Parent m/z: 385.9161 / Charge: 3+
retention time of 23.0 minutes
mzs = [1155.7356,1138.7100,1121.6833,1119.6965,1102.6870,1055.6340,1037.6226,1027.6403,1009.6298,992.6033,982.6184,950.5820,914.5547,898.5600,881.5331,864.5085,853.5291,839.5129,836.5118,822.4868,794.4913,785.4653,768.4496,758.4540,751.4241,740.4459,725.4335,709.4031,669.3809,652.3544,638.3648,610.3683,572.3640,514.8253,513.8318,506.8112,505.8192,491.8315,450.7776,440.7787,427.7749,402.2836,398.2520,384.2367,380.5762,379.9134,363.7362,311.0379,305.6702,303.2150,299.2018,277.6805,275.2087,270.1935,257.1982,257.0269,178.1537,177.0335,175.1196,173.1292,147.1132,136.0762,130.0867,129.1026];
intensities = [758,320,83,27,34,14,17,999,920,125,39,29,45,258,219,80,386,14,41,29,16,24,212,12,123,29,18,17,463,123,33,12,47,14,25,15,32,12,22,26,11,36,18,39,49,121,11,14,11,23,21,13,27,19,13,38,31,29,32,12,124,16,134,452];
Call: KLREQVVKR
How sure: very high, 98%
Theoretical neutral mass: 1154.7248 Da; Explained intensity: 48%; Backbone bonds with an ion: 6 of 8; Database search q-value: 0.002; Precursor neutral mass: 1154.726 Da
Ion assignments: {"175.12": "y1", "303.22": "y2", "379.91": "precursor-H2O+++", "402.28": "y3", "638.36": "b5-NH3", "740.45": "y6-H2O", "758.45": "y6", "853.53": "b7", "914.55": "y7", "1009.63": "y8-H2O", "1027.64": "y8", "1155.74": "precursor"}
Further peaks fit a co-eluting peptide: RIQRDVIKK (3+, m/z 385.92): y1 147.11, b2 270.19, y2 275.21, b3 398.25, b5 669.38, b6 768.45, b7 881.53

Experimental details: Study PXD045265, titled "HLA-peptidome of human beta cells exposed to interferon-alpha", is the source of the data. Taxon: Homo sapiens. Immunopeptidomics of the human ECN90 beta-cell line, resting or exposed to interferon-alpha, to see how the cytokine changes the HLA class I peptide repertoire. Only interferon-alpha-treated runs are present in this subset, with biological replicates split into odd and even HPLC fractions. The workflow contained no protease digestion step. These spectra were measured on Q Exactive HF.